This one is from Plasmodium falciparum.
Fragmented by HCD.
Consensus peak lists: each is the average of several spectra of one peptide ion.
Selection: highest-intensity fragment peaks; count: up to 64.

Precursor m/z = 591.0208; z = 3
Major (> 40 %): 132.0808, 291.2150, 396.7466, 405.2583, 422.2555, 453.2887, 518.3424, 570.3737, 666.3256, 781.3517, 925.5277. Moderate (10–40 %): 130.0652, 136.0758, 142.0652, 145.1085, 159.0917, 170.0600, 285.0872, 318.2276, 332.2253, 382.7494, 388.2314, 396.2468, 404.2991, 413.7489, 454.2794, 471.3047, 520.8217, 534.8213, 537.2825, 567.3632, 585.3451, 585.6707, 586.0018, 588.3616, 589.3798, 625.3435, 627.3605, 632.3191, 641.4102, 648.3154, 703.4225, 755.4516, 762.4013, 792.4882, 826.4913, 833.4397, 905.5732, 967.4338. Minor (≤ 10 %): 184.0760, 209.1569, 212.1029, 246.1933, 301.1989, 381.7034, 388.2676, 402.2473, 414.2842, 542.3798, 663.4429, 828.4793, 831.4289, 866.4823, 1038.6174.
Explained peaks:
- 291.2150: y(1) +K[iTRAQ4plex]
- 405.2583: y(2) +N
- 518.3424: y(3) +L
- 589.3798: y(4) +A
- 703.4225: y(5) +N
- 866.4823: y(6) +Y
- 209.1569: b(1)^2 +[iTRAQ4plex]-K[iTRAQ4plex]
- 663.4429: b(3) +FV
- 332.2253: b(3)^2
- 792.4882: b(4) +E
- 396.7466: b(4)^2
- 905.5732: b(5) +L
- 453.2887: b(5)^2
- 534.8213: b(6)^2 +Y
- 627.3605: b(8)^2 +NA
- 388.2314: y(2)-17
- 585.3451: p-17^3
- 136.0758: Imm-Y
- 145.1085: tag ion
- 585.6707: p-17^3 13C
- 586.0018: p-17^3 13C2
Interpretation: [iTRAQ4plex]-K[iTRAQ4plex]FVELYNALNK[iTRAQ4plex]
Confidence: 0.99
Lower-ranked matches: none found
Modified residues: an iTRAQ 4-plex tag on the N-terminus, an iTRAQ 4-plex tag on K1 and an iTRAQ 4-plex tag on K11
Matched intensity: 37%
Backbone bonds with an ion: 9 of 10